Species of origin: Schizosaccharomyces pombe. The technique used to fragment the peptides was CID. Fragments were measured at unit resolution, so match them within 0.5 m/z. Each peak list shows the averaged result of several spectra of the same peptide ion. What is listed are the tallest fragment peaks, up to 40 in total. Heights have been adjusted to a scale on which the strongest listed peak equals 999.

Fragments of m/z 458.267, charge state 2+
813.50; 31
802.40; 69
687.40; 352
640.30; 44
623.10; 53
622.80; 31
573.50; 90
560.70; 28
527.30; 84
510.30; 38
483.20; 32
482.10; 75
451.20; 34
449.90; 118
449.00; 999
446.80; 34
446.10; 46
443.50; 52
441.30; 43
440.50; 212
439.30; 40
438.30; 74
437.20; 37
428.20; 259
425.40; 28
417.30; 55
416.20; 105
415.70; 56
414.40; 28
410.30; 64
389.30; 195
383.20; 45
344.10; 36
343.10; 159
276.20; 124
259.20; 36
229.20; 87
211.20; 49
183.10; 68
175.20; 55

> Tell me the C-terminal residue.
Arginine (R).

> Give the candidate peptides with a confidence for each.
IDNIAITR - high

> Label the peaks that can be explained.
y1 = 175.20 | b2-18 = 211.20 | b2 = 229.20 | y2-17 = 259.20 | y2 = 276.20 | b3 = 343.10 | y3 = 389.30 | a4 = 428.20 | b4-18 = 438.30 | prec-18^2 = 449.00 | b5-17 = 510.30 | b5 = 527.30 | y5 = 573.50 | b6 = 640.30 | y6 = 687.40 | y7 = 802.40